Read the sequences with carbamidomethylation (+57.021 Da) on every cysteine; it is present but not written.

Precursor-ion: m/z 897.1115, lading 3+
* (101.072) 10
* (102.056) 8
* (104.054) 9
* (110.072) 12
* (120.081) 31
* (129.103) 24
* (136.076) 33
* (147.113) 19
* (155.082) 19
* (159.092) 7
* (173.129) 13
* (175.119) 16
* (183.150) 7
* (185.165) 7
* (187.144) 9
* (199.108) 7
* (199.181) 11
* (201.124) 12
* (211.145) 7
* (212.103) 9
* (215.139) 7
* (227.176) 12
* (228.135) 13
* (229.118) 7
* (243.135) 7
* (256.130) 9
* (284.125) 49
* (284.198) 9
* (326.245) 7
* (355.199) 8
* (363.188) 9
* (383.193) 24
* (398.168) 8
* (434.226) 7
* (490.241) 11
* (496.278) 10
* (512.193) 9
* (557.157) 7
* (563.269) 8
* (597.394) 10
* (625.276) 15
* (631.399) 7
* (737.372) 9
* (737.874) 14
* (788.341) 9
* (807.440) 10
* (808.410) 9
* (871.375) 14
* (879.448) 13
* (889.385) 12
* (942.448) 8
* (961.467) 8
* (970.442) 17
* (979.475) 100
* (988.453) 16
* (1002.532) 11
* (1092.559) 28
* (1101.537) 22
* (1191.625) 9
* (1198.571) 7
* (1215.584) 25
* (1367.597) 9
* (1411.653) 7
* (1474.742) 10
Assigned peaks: 147.113 (y1); 363.188 (y3); 434.226 (y4); 563.269 (y5); 979.475 (y9); 490.241 (y9^2+); 1092.559 (y10); 1191.625 (y11); 1474.742 (y14); 737.874 (y14^2+); 512.193 (b4); 625.276 (b5); 788.341 (b6); 889.385 (b7); 988.453 (b8); 1101.537 (b9); 1215.584 (b10); 129.103 (y1-H2O); 961.467 (y9-H2O); 871.375 (b7-H2O); 970.442 (b8-H2O); 155.082 (int(PG)); 173.129 (int(TV-CO)); 183.150 (int(LP-CO)); 199.108 (int(PT)); 201.124 (int(TV)); 211.145 (int(LP)); 212.103 (int(NP)); 215.139 (int(EI-CO)); 228.135 (int(LN)); 229.118 (int(EV)); 243.135 (int(EI)); 284.125 (int(PGE)); 383.193 (int(PGEV)); 398.168 (int(NPGE)); 496.278 (int(PGEVL)); 102.056 (imm(E)); 104.054 (imm(M)); 110.072 (imm(H)); 120.081 (imm(F)); 136.076 (imm(Y))
Proposed peptides:
1) NMHEIYTVLNPGEVLPTAFEASEK [99%]
Modified residues: none; Molecular formula: C120H185N29O39S; Cleavages seen: 14 of 23; Source protein: Tubulointerstitial nephritis antigen-like (TINAGL1, Q9GZM7); Residues: 189-212; Residues whose order the peaks leave open: N1-E4, P11-E13, P16-F19, S22-E23

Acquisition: Sample origin: Homo sapiens. The sample: material: kidney tissue; method: LC-MS/MS, Q Exactive HF. Fragmentation = HCD.